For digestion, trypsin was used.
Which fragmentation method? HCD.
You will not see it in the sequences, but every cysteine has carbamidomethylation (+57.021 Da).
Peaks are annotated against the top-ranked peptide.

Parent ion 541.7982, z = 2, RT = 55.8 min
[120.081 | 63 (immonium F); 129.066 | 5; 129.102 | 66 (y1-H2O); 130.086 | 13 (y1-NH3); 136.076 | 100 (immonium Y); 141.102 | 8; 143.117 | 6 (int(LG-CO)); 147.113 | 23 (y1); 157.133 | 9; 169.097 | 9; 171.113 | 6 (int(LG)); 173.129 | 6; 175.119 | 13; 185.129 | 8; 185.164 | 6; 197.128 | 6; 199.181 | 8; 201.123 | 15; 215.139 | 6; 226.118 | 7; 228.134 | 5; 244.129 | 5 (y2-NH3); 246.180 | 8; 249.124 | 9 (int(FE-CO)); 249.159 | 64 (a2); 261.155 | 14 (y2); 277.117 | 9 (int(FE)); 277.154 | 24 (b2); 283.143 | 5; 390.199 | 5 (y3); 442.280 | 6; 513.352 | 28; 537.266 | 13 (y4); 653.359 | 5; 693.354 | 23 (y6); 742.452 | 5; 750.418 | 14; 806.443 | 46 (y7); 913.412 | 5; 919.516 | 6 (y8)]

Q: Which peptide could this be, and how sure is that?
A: YLLGVFENK [99%]

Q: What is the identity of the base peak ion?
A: Ion: immonium Y. m/z: 136.076. Corresponds to the immonium ion of tyrosine.

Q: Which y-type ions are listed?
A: y1, y2, y3, y4, y6, y7 and y8.

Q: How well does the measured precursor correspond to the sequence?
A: Compared with the calculated m/z (541.7977), the error amounts to +1.0 ppm.